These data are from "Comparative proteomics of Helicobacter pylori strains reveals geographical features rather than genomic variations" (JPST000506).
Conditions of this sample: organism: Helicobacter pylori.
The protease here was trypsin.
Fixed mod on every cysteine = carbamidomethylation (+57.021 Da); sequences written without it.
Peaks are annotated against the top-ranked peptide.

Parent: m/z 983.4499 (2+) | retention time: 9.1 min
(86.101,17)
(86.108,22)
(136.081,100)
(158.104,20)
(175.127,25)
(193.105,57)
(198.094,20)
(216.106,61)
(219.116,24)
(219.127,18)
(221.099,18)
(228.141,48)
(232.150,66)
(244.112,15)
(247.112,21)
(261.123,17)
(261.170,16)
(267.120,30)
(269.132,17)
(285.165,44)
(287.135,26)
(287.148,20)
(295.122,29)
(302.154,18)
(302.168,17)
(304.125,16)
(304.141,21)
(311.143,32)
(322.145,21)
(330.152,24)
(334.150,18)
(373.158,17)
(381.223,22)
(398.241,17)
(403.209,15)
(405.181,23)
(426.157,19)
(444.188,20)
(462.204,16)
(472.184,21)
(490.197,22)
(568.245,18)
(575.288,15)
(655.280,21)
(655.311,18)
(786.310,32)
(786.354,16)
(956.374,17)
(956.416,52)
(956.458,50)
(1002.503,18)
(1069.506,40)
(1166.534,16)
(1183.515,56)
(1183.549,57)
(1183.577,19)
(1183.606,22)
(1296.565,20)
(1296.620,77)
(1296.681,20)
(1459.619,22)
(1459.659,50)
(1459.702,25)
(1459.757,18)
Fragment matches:
221.099,b2
287.135,internal-TNA
302.154,internal-GIM
304.125,b3-H2O
322.145,b3
398.241,internal-INLG
490.197,b5-NH3
655.280,y5
786.310,y6
956.416,y8
1069.506,y9
1166.534,y10-NH3
1183.549,y10
1296.620,y11
1459.702,y12
Sequence: GYTNAYINLGIMYMEGR, probability 99%
Calculated monoisotopic mass: 1964.9125 Da
Bond coverage: 9 of 16
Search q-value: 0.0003
Observed mass: 1964.885 Da
Order not fixed by the main ion series: G1-Y2, N4-A5, G10-I11, Y13-R17